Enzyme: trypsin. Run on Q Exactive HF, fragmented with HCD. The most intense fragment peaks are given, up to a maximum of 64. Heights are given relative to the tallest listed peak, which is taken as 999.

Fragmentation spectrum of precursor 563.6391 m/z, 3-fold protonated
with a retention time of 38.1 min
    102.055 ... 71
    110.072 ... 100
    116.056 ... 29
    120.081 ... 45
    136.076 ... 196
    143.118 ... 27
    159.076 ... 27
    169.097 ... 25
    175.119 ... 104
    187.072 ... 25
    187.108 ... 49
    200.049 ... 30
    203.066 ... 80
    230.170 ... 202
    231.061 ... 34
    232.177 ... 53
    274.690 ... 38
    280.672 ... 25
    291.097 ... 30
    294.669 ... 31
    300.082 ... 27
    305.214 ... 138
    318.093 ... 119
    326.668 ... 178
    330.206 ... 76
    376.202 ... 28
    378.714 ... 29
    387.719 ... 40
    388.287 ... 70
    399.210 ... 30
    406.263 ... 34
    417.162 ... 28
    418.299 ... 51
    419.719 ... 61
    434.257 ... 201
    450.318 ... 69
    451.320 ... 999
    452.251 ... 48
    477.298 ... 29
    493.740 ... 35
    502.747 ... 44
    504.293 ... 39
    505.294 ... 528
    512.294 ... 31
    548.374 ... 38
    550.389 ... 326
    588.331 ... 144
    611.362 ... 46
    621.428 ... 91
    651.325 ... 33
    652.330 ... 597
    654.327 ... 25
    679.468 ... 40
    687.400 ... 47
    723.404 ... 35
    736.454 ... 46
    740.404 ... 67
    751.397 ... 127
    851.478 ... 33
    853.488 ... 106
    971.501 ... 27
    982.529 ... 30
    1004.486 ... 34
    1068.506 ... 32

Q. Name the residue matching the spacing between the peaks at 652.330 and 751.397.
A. Observed difference: 99.067. Matching residue: valine (V). Residue mass: 99.068.

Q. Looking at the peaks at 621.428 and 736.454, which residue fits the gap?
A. A difference of 115.026 is observed; it matches aspartate (D), residue mass 115.027.

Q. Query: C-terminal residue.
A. The residue is lysine (K).

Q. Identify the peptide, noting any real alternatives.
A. (tmtpro)-EAM(ox)VSDDAVK(tmtpro) [almost certain, 99%]

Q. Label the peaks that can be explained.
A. 102.055 immonium E, 159.076 int DA-CO, 169.097 int VS-H2O, 187.072 int DA, 187.108 int VS, 203.066 int SD, 231.061 int DD, 300.082 int SDD-H2O, 305.214 cleaved tag, 318.093 int SDD, 406.263 a1+, 417.162 int VSDD, 434.257 b1+, 451.320 y1+, 477.298 a2+, 505.294 b2+, 550.389 y2+, 588.331 b3-CH4SO+, 621.428 y3+, 652.330 b3+, 687.400 b4-CH4SO+, 723.404 a4+, 736.454 y4+, 751.397 b4+, 851.478 y5+, 1004.486 b7-CH4SO+

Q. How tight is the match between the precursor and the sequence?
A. Theoretical m/z 563.6389; mass error +0.4 ppm.

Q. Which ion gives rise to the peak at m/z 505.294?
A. m/z 505.294 is due to b2+, that is, the first 2 residues (EA), charge 1+.

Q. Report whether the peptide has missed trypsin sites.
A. None were missed.

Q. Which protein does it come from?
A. Geranylgeranyl transferase type-2 subunit alpha 1 (RGTA1, Q8VYB7), residues 447 to 456 (not unique: other genes encoding it, 3).